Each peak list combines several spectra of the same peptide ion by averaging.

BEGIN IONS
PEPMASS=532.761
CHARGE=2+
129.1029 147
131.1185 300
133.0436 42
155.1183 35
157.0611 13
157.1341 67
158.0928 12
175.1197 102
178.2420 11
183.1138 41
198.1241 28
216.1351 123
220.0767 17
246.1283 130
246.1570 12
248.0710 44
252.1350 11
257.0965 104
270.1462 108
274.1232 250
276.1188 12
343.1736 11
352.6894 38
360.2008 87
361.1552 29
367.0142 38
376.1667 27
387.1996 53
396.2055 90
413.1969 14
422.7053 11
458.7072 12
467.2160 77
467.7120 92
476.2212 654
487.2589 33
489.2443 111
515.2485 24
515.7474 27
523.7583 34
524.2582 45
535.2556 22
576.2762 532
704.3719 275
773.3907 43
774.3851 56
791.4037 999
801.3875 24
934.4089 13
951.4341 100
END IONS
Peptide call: LC(+57.02)SKSENAR (99%)
PTMs: carbamidomethylation on C2
Calculated monoisotopic mass: 1063.5080 Da
Marked peaks: 175.1197: y1, 246.1570: y2, 360.2008: y3, 704.3719: y6, 352.6894: y6++, 791.4037: y7, 396.2055: y7++, 951.4341: y8, 476.2212: y8++, 274.1232: b2, 361.1552: b3, 158.0928: y1-NH3, 343.1736: y3-NH3, 773.3907: y7-H2O, 387.1996: y7-H2O++, 934.4089: y8-NH3, 467.2160: y8-H2O++, 467.7120: y8-NH3++, 246.1283: a2, 523.7583: precursor-H2O++, 198.1241: internal SK-H2O, 216.1351: internal SK, 220.0767: internal C(+57.02)S-CO, 248.0710: internal C(+57.02)S, 376.1667: internal C(+57.02)SK, 133.0436: immonium C(cam)

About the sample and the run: Biological source: Homo sapiens. Fragmentation was done with HCD.